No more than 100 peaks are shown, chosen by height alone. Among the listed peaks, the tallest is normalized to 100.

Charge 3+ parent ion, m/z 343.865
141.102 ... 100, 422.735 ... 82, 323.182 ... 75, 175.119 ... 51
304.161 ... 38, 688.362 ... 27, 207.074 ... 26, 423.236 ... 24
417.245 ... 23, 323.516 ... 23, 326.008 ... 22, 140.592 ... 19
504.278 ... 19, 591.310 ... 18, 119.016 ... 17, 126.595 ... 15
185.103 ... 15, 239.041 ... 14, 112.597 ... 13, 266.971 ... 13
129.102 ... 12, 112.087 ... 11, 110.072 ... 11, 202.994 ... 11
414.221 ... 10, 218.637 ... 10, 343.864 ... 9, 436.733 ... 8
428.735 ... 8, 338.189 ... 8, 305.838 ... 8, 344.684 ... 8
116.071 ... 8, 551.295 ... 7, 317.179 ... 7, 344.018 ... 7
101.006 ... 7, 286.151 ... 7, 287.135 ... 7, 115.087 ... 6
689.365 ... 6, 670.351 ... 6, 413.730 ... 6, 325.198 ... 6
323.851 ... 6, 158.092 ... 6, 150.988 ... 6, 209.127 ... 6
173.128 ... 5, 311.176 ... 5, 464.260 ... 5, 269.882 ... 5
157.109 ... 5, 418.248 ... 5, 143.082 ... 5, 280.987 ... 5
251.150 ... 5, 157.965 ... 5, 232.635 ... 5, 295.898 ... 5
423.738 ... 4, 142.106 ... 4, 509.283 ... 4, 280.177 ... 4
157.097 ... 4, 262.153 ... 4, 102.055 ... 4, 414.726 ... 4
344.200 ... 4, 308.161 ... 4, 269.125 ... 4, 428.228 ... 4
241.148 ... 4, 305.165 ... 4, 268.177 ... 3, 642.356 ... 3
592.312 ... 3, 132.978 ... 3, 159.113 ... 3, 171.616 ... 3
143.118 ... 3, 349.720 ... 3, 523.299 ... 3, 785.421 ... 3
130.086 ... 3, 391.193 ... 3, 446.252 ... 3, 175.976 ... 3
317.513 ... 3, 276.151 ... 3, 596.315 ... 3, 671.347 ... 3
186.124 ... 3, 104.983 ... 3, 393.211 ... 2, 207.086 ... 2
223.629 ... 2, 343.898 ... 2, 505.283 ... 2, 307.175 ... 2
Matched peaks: y1 175.119, y2 304.161, y3 417.245, y3^2 209.127, y4 504.278, y5 591.310, y6 688.362, y7^2 422.735, b1 186.124, b2^2 171.616, b5^2 307.175, y1-18 157.109, y1-17 158.092, y2-18 286.151, y2-17 287.135, y6-18 670.351, y7-18^2 413.730, y7-17^2 414.221, b2-17 325.198, b4-17 509.283, b5-17 596.315, precursor-17^3 338.189, precursor^3 343.864, internal RPSS 428.228, Imm-E 102.055, Imm-R-17 112.087, y2 13C 305.165, precursor^3 13C 344.200, y7-17^2 13C 414.726, y3 13C 418.248, y7^2 13C 423.236, y7^2 13C2 423.738, y4 13C 505.283, y5 13C 592.312, y6 13C 689.365
Ranking:
- [+57.0215]-KRPSSLER (confidence 85%)
Modifications: carbamidomethylation on the N-terminus; Elemental formula: C42H76N16O14; Matched intensity: 41%; Backbone bonds with an ion: 7 of 7

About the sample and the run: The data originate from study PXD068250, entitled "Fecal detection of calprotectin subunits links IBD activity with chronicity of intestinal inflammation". Sample: Homo sapiens. The digesting enzyme was trypsin. Recorded with HCD fragmentation (instrument: Orbitrap Eclipse).